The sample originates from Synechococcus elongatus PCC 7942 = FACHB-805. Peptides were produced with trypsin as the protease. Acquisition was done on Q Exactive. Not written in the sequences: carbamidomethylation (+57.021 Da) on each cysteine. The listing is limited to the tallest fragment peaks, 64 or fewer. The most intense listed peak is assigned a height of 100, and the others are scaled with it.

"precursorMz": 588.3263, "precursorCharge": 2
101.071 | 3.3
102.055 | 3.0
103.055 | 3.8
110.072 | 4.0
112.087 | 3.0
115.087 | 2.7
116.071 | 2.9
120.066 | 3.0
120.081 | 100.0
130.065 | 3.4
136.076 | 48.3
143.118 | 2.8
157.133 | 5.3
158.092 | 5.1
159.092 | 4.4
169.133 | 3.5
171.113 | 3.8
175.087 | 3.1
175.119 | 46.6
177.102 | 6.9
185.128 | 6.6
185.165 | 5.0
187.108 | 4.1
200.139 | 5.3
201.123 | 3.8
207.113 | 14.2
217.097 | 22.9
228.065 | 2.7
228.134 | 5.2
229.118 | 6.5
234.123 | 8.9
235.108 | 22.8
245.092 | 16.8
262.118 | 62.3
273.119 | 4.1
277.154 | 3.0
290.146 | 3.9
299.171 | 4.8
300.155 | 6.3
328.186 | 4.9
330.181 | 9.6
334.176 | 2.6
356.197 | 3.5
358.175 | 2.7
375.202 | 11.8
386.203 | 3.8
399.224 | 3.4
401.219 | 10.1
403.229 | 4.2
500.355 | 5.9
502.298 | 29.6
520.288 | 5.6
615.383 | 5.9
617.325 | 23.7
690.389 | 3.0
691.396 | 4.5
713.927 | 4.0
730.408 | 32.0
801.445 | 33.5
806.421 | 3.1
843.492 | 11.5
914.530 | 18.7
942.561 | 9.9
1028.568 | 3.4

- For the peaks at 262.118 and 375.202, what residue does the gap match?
  The difference is 113.084, which corresponds to leucine or isoleucine (L/I), residue mass 113.084.

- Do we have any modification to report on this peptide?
  None.

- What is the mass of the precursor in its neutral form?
  The calculation (m/z − 1.00728) × 2 returns 1174.638 Da.

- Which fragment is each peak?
    175.119 y1 +R
  290.146 y2 +D
  403.229 y3 +I
  502.298 y4 +V
  617.325 y5 +D
  730.408 y6 +I
  801.445 y7 +A
  914.530 y8 +L
  1028.568 y9 +N
  262.118 b2 +FN
  375.202 b3 +L
  158.092 y1-NH3
  273.119 y2-NH3
  386.203 y3-NH3
  245.092 b2-NH3
  358.175 b3-NH3
  234.123 a2
  157.133 internal LA-CO
  185.128 internal LA
  200.139 internal NL-CO
  201.123 internal ID-CO
  228.134 internal NL
  229.118 internal ID
  299.171 internal NLA
  300.155 internal AID
  328.186 internal IDV
  399.224 internal AIDV
  112.087 R-NH3 immonium
  120.081 F immonium

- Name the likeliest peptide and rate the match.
  1) FNLAIDVIDR (99%)

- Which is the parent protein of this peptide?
  Probable phosphoketolase (Synpcc7942_2080, Q31LF9), residues 744 to 753.

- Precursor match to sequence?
  Using the theoretical m/z of 588.3246, one obtains an error of +2.9 ppm.